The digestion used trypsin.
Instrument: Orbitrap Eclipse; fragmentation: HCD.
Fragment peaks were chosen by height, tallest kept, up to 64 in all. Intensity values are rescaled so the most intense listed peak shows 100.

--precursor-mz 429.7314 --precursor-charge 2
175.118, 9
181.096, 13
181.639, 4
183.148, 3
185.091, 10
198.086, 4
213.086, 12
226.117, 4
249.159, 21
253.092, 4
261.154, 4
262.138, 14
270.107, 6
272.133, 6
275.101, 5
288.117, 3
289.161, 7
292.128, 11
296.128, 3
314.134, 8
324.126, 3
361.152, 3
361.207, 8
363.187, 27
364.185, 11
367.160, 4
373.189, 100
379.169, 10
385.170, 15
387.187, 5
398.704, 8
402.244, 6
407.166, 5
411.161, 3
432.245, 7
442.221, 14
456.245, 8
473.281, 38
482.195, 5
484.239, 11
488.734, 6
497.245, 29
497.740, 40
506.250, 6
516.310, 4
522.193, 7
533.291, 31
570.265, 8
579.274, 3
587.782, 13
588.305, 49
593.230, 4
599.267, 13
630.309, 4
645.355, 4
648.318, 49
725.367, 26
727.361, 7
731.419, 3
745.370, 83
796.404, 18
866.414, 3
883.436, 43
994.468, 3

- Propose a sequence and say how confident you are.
  IPDTAVDK
Posterior probability: 99%

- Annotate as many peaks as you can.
  183.148 a2; 262.138 y2; 270.107 internal DTA-H2O; 288.117 internal DTA; 314.134 internal PDT; 361.207 y3; 364.185 y7-H2O^2; 373.189 y7^2; 385.170 internal PDTA; 387.187 internal DTAV; 432.245 y4; 484.239 internal PDTAV; 533.291 y5; 599.267 internal PDTAVD; 630.309 y6-H2O; 648.318 y6; 727.361 y7-H2O; 745.370 y7
Likely also present: IYQSAHDAINR (3+), giving 175.118 y1; 289.161 y2; 402.244 y3; 473.281 y4; 588.305 y5; 725.367 y6; 796.404 y7; 883.436 y8